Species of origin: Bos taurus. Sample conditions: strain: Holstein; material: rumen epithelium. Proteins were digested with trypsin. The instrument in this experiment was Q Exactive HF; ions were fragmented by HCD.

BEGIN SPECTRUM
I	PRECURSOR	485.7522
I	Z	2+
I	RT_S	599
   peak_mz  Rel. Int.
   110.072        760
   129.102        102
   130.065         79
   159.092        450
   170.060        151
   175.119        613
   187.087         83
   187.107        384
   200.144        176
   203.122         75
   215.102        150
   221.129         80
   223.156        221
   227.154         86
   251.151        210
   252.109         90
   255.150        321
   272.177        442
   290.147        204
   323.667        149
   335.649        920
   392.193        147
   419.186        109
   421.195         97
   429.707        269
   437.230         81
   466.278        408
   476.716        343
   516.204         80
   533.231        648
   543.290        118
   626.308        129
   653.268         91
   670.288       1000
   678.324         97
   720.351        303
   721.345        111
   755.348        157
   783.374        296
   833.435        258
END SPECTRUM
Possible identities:
1. HLEESISR (confidence 90%)
Modified residues: none
Monoisotopic mass: 969.4880 Da
Bonds covered: 3 of 7
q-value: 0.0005
Source protein: Paralemmin-1 (PALM, F1N3Q4)
Protein positions: 83-90
Protein's organism: Bos taurus
Order not shown by the fragments: E3-S7
Fragment matches:
imm. H: 110.072
y(1): 175.119
a(2): 223.156
b(2): 251.151
y(6): 720.351
y(7): 833.435